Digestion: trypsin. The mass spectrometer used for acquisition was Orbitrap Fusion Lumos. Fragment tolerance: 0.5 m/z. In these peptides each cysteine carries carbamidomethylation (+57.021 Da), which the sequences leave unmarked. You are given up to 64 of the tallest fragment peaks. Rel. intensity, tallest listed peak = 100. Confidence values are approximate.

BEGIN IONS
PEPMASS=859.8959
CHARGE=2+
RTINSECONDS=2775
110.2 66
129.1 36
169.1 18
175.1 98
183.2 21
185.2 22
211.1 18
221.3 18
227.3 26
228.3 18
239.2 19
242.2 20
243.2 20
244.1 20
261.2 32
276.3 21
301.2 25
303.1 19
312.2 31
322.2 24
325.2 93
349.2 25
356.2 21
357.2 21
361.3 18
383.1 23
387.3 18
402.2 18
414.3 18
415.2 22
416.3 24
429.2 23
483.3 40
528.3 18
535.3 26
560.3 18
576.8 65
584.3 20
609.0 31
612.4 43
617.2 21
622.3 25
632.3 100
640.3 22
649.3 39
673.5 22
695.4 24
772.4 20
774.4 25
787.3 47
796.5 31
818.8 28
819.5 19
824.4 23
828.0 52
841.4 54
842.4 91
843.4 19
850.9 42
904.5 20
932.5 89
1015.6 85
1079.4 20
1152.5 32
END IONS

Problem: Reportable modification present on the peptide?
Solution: Yes, list oxidation on M6.

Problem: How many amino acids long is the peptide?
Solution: Its length is 15 residues.

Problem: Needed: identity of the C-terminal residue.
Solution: Arginine, i.e. R.

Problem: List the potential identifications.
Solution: EMLEHM(+15.99)ASTLAQGER
How sure: very strong, 99%
Other candidates: n/a

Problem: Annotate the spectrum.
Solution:
110.2  imm(H)
175.1  y1+
261.2  b2+
356.2  b3-H2O+
361.3  y3+
560.3  y5+
609.0  y11++
622.3  b5-H2O+
640.3  b5+
673.5  y6+ or y12++
774.4  y7+
787.3  b6+
850.9  p-H2O++
932.5  y9+
1079.4  y10+

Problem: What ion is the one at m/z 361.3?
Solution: m/z 361.3 is assigned as y3+, that is, the last 3 residues (GER), charge 1+.

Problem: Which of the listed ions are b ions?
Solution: b2, b5 and b6.

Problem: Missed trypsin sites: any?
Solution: No missed sites.

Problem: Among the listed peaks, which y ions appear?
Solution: y1, y3, y5, y7, y9, y10 and y11.